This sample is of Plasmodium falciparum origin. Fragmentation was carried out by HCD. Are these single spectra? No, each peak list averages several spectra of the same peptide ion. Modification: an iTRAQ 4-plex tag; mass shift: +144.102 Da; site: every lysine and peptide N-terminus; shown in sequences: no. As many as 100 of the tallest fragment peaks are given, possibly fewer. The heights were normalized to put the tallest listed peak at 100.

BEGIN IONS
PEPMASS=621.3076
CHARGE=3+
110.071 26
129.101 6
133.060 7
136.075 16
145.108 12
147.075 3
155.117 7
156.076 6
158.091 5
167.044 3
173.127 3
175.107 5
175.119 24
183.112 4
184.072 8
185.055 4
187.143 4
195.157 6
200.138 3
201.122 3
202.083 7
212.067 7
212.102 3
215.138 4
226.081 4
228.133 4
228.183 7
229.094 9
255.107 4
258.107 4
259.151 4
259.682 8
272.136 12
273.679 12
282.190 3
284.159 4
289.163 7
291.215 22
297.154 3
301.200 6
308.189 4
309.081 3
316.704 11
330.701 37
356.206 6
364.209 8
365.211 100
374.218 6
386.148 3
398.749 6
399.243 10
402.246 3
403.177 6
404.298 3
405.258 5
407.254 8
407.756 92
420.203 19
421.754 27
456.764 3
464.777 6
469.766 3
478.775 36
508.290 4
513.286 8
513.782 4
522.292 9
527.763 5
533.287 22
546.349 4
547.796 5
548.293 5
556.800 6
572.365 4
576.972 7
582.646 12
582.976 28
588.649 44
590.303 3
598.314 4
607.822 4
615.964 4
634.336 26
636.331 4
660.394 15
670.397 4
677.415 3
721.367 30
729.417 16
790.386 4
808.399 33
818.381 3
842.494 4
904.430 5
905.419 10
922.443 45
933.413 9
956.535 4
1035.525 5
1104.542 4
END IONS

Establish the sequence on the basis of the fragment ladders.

Taking the precursor at m/z 621.3076 with its charge of 3+, we get a neutral mass of 1860.901 Da.

Start at 19.018 (water plus a proton) and follow the y series from the C-terminus:
y1 175.119: +156.101 = R
y2 289.163: +114.044 = N
y3 420.203: +131.040 = M
y4 533.287: +113.084 = L/I
y5 634.336: +101.049 = T
y6 721.367: +87.031 = S
y7 808.399: +87.032 = S
y8 922.443: +114.044 = N
y9 1035.525: +113.082 = L/I
Last y ion to whole peptide (MH+): 826.38 = unidentified residues

The b ladder begins at 1.007 (a proton) and is read from the N-terminus:
b2 546.349: +545.342 = a gap that may be E + K(+144.10), after taking off the terminal +144.10 (this step gives no order)
b3 660.394: +114.045 = N

The complement of y 1035.525 lies 167.00 from b 660.394: S(+79.97)

What the steps support is (545.342 Da)NS[Phospho]LNSSTLMNR; they leave the rest open. Any L could be I.

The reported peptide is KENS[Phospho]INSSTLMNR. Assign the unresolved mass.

545.342 Da is [iTRAQ4plex]-K[iTRAQ4plex]E, whose residues add up to 545.342.
Its calculated mass is 1860.901 Da, and the precursor gives 1860.901.

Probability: 99%
Ions assigned:
ion	m/z
y1	175.119
y2	289.163
y3	420.203
y4	533.287
y5	634.336
y6	721.367
y7	808.399
y8	922.443
y9	1035.525
b2	546.349
b2^2	273.679
b3	660.394
b3^2	330.701
b6^2	527.763
y1-NH3	158.091
y2-NH3	272.136
y3-NH3	403.177
y7-H2O	790.386
y8-H2O	904.430
y8-NH3	905.419
y10-H3PO4	1104.542
b4-H3PO4	729.417
b4-H3PO4^2	365.211
b5-H3PO4	842.494
b5-H3PO4^2	421.754
b6-H3PO4	956.535
b6-H3PO4^2	478.775
b7-H3PO4^2	522.292
precursor-H3PO4^3	588.649
NS-H2O internal	184.072
TL-CO internal	187.143
IN-CO internal	200.138
NS internal	202.083
TL internal	215.138
IN internal	228.133
intact tag	145.108